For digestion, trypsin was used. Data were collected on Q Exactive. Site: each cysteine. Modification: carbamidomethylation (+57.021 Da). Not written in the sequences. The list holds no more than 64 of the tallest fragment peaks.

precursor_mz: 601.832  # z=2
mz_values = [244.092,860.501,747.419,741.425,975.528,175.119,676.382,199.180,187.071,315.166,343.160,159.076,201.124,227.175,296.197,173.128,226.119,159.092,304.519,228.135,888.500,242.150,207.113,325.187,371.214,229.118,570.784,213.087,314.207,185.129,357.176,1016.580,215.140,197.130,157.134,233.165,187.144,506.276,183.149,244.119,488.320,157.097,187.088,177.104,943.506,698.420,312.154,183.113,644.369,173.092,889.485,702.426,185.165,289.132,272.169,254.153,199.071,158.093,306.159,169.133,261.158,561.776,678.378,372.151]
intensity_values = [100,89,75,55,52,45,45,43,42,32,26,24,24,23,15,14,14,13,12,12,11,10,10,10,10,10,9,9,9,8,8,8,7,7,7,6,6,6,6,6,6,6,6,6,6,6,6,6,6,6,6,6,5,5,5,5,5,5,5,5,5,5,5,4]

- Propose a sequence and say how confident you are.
  DAGVIAGLTVMR (99%)

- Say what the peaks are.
  internal GV: 157.097
internal IA-CO: 157.134
y_1-NH3: 158.093
a_2: 159.076
internal TV-CO: 173.128
y_1: 175.119
internal TV-H2O: 183.113
internal IA: 185.129
b_2: 187.071
internal LT-CO: 187.144
internal LT-H2O: 197.130
internal TV: 201.124
internal LT: 215.140
internal AGV: 228.135
internal IAG: 242.150
b_3: 244.092
y_2-NH3: 289.132
internal LTV-H2O: 296.197
y_2: 306.159
internal LTV: 314.207
a_4: 315.166
b_4: 343.160
y_4: 506.276
y_6: 676.382
y_7: 747.419
y_8: 860.501
y_10: 1016.580

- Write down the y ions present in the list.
  y1, y2, y4, y6, y7, y8 and y10.

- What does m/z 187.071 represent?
  The annotation at m/z 187.071 is b_2, which stands for the first 2 residues (DA), charge 1+.

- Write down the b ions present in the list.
  b2, b3 and b4.